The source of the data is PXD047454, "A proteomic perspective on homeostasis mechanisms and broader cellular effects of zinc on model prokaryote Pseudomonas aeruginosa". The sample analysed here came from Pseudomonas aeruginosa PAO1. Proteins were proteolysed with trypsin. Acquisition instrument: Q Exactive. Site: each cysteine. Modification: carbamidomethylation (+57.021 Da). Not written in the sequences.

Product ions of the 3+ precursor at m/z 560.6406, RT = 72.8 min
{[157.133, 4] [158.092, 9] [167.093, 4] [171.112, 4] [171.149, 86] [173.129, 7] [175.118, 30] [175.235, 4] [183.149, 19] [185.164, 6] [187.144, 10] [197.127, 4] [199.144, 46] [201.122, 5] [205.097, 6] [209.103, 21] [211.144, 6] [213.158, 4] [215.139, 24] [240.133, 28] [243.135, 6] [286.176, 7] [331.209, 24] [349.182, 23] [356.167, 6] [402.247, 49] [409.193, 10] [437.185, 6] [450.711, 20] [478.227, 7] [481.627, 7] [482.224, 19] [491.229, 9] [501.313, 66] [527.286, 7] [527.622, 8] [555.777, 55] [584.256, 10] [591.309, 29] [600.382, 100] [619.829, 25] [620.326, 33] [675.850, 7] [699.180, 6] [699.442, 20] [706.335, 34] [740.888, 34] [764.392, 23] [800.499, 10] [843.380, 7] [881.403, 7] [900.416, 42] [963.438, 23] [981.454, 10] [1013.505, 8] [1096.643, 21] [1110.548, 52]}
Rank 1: FGNQHPAQTVVVAGVR
How sure: 90%
Modifications: none | Calculated mass: 1678.8903 Da | Error: +5.7 ppm | Explained intensity: 36% | Backbone bonds with an ion: 9 of 15 | From protein: Quinolinate synthase (nadA, Q9I4W9) | Residues: 75-90 | Species: Pseudomonas aeruginosa | Neutral mass: 1678.900 Da
Fragment ions:
- 175.118: y1
- 331.209: y3
- 402.247: y4
- 501.313: y5
- 600.382: y6
- 699.442: y7
- 800.499: y8
- 1096.643: y11
- 205.097: b2
- 584.256: b5
- 981.454: b9
- 491.229: b9++
- 158.092: y1-NH3
- 963.438: b9-H2O
- 482.224: b9-H2O++
- 437.185: int GNQH
Further peaks fit a co-eluting peptide: VVLEKPIGHDLESSR (3+, m/z 560.31): b2 199.144, y3 349.182, y4 478.227, y5 591.309, y6 706.335, y8 900.416, y9 1013.505, y10 1110.548